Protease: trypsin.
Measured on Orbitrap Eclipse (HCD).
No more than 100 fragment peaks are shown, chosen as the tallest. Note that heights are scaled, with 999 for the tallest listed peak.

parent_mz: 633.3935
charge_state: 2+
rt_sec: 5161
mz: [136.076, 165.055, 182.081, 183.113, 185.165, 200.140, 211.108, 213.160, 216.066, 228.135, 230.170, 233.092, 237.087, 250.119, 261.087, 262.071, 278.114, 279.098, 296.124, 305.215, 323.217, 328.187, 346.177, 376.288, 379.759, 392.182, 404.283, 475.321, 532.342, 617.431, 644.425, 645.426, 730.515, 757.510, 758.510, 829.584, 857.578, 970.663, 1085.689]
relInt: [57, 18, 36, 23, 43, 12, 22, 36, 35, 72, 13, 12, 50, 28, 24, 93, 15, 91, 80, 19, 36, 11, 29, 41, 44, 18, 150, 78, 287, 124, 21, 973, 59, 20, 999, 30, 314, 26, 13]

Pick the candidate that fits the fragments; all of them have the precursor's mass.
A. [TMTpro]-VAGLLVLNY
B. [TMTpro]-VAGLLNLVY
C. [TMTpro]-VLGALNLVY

It is A, [TMTpro]-VAGLLVLNY. Matched fragment ions of the b and y series: 9 for A, 6 for B and 4 for C.

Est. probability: 99%
Interpreted peaks: 136.08 is imm. Y, 182.08 is y1, 185.17 is internal LV-CO, 200.14 is internal LN-CO, 213.16 is internal LV, 228.14 is internal LN, 278.11 is y2-H2O, 279.10 is y2-NH3, 296.12 is y2, 305.22 is intact tag, 376.29 is a1, 392.18 is y3-NH3, 404.28 is b1, 475.32 is b2, 532.34 is b3, 617.43 is a4, 645.43 is b4, 730.52 is a5, 758.51 is b5, 829.58 is a6, 857.58 is b6, 970.66 is b7